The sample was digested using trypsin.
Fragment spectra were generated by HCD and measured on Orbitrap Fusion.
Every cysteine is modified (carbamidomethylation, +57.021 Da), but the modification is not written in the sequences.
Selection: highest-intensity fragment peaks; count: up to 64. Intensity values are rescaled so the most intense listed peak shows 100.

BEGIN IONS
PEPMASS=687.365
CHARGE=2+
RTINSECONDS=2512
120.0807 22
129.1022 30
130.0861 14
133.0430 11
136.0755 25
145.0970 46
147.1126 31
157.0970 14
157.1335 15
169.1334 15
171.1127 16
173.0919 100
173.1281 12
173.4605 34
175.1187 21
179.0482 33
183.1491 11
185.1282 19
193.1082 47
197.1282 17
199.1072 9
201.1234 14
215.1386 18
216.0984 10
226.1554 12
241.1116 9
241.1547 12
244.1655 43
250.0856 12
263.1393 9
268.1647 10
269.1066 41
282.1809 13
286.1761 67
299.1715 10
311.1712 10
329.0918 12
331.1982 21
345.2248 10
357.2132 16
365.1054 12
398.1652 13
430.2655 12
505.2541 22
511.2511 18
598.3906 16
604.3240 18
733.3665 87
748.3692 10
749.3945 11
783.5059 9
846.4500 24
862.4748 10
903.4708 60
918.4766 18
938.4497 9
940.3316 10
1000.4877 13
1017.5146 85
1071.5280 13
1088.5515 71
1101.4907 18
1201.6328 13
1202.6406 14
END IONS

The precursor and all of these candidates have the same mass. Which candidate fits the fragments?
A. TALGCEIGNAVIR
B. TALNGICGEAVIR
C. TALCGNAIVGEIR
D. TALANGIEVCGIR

Option D, TALANGIEVCGIR.

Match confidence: very high
Interpreted peaks: y1 at 175.1187 | y3 at 345.2248 | y4 at 505.2541 | y5 at 604.3240 | y6 at 733.3665 | y7 at 846.4500 | y8 at 903.4708 | y9 at 1017.5146 | y10 at 1088.5515 | y11 at 1201.6328 | b2 at 173.0919 | b3 at 286.1761 | b4 at 357.2132 | y9-NH3 at 1000.4877 | y10-NH3 at 1071.5280 | b3-H2O at 268.1647 | b6-NH3 at 511.2511 | a2 at 145.0970 | AL-CO internal at 157.1335 | GI internal at 171.1127 | AL internal at 185.1282 | LAN internal at 299.1715 | imm(C(cam)) at 133.0430 | y11 M+1 at 1202.6406